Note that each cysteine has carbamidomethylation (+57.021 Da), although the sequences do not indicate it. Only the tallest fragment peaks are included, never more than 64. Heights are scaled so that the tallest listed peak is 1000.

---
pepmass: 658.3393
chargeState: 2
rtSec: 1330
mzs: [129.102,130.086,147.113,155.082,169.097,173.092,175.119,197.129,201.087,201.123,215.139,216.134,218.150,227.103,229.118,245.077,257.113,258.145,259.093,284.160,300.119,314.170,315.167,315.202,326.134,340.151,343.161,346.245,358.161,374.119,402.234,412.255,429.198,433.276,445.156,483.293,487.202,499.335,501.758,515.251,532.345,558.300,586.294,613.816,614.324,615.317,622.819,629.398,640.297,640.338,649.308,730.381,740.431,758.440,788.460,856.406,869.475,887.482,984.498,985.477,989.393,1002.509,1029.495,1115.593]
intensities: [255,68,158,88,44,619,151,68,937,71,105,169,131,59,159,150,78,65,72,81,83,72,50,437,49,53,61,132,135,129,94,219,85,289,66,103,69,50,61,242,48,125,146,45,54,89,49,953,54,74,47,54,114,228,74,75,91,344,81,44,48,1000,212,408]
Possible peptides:
#1 AEIDEEPVSKAK (confident, 99%)
Modifications: none; Theoretical neutral mass: 1314.6667 Da; Share of listed intensity explained: 79%; Bond coverage: 11 of 11; Observed mass: 1314.664 Da; Stretches of unproven order: none
Marked peaks: 129.102: y1-H2O; 130.086: y1-NH3; 147.113: y1; 173.092: a2; 197.129: PV internal; 201.087: b2; 201.123: y2-NH3; 216.134: SK internal; 218.150: y2; 227.103: EP internal; 229.118: ID internal; 245.077: DE internal; 259.093: EE internal; 284.160: PVS internal; 314.170: b3; 315.202: y6^2; 340.151: EID-H2O internal; 346.245: y3; 358.161: EID internal; 374.119: DEE internal; 412.255: PVSK internal; 429.198: b4; 433.276: y4; 483.293: PVSKA internal; 487.202: EIDE internal; 501.758: y9^2; 532.345: y5; 558.300: y10^2; 613.816: y11-H2O^2; 622.819: y11^2; 629.398: y6; 740.431: y7-H2O; 758.440: y7; 869.475: y8-H2O; 887.482: y8; 984.498: y9-H2O; 985.477: y9-NH3; 1002.509: y9; 1115.593: y10

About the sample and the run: The specimen is from Homo sapiens. The sample: clinical group: histologically normal; time: fetal; material: gut; extract: basic reversed-phase peptide fractionation; method: basic reversed-phase fractionation, LTQ Orbitrap Elite; fraction: 04. Peptides were fragmented with HCD.